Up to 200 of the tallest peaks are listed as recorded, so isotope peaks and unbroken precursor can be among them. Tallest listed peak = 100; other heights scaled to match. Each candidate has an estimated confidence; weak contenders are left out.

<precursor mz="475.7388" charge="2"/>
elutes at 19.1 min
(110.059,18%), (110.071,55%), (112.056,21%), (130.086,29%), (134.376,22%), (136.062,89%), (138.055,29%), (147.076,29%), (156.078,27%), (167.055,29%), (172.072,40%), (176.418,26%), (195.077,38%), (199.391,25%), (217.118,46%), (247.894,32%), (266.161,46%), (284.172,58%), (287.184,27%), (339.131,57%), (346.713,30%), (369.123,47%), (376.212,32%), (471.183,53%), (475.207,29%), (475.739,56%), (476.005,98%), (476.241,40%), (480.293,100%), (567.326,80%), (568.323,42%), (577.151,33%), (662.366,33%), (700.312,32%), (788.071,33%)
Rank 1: [-17.0265]-QTGNSPVHK - 90%
Bonds covered: 3 of 8
Peak annotations:
110.071,H immonium
130.086,y1-NH3
195.077,b2-H2O
266.161,y2-H2O
284.172,y2
471.183,b5
475.739,precursor(2+)
476.241,precursor(2+) iso1
480.293,y4
567.326,y5

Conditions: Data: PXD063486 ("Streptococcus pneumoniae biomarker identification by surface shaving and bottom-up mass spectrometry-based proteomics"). Organism(s): Streptococcus pneumoniae. Sample conditions: strain: CCUG 17113; material: intact cells (surface-shaved peptides); medium: Columbia agar with 5% horse blood; time: 18 h (stationary phase); extract: trypsin surface shaving; method: Orbitrap Fusion Lumos, DDA. Digestion of the proteins employed trypsin.